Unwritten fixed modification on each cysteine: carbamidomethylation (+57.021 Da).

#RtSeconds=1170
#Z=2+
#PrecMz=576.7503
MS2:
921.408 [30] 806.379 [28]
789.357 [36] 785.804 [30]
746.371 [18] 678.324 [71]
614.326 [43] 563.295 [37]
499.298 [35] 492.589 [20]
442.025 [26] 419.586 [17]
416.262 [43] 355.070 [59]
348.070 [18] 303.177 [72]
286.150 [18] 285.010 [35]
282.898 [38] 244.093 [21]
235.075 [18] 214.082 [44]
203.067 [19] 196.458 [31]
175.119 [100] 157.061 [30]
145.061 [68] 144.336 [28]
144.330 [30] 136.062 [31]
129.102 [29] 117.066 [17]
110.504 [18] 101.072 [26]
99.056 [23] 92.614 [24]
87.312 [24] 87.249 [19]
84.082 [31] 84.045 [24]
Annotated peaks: y1 = 175.119, y2 = 303.177, y5 = 678.324, b2 = 145.061, b3-H2O = 214.082, y3 = 416.262, y5-CH4SO = 614.326, y4 = 563.295, y6-NH3 = 789.357, y4-CH4SO = 499.298, y7 = 921.408, y6 = 806.379, imm. Q = 101.072, imm. Q-NH3 = 84.045, int(DQ) = 244.093, int(SD) = 203.067, y2-NH3 = 286.150, a2 = 117.066
Peptide: GSSDQDM(ox)LQR - confident, 99%
Elemental formula: C43H73N15O20S
Mass error: -1.4 ppm
Explained intensity: 55%
Bonds covered: 8 of 9
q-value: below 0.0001
Taxon: Sparus aurata
Residues the ladder does not order: G1-S2

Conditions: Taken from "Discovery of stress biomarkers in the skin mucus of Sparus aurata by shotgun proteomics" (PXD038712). The sample was obtained from Sparus aurata. The sample: material: skin mucus; treatment: hypoxia. Proteins were proteolysed with trypsin. The data come from Q Exactive.